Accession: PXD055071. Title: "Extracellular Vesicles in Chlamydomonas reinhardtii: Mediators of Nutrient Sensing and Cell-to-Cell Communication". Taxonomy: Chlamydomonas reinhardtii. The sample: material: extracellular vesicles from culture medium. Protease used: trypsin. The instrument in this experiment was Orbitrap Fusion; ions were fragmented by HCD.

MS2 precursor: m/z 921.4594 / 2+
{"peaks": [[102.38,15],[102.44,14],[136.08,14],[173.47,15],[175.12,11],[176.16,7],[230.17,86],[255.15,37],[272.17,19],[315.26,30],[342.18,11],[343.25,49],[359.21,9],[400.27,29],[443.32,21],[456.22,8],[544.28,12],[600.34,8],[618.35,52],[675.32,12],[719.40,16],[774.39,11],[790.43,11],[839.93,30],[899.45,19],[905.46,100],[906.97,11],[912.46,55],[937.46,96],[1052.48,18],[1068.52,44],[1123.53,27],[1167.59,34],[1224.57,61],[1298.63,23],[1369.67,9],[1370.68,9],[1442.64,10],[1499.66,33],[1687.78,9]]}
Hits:
1. (+229.16)-LGW(+31.99)TADYVMANSPR [90%]
PTMs: a TMT 6/10/11-plex tag on the N-terminus and dioxidation on W3
Molecular formula: C78[13C]4H125N20[15N]O25S
Error: +3.3 ppm
Share of listed intensity explained: 87%
Backbone bonds with an ion: 13 of 13
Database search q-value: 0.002
Source protein: Pherophorin domain-containing protein (CHLRE_09g396100v5, A0A2K3DD77)
Protein positions: 121-134
Species: Chlamydomonas reinhardtii
Measured neutral mass: 1840.904 Da
Identified fragments:
ion	m/z
b6	905.46
y8	937.46
tag ion	230.17
y11	1224.57
parent-H2O²⁺	912.46
b3	618.35
b1	343.25
b7	1068.52
y2-NH3	255.15
b8	1167.59
y13	1499.66
a1	315.26
b2	400.27
y10	1123.53
b9	1298.63
y2	272.17
y9	1052.48
b4	719.40
immonium Y	136.08
y6	675.32
y5	544.28
y7	774.39
b5	790.43
y1	175.12
y3-NH3	342.18
y12	1442.64
b10 isotope	1370.68
b10	1369.67
y3	359.21
b3-H2O	600.34
y4-NH3	456.22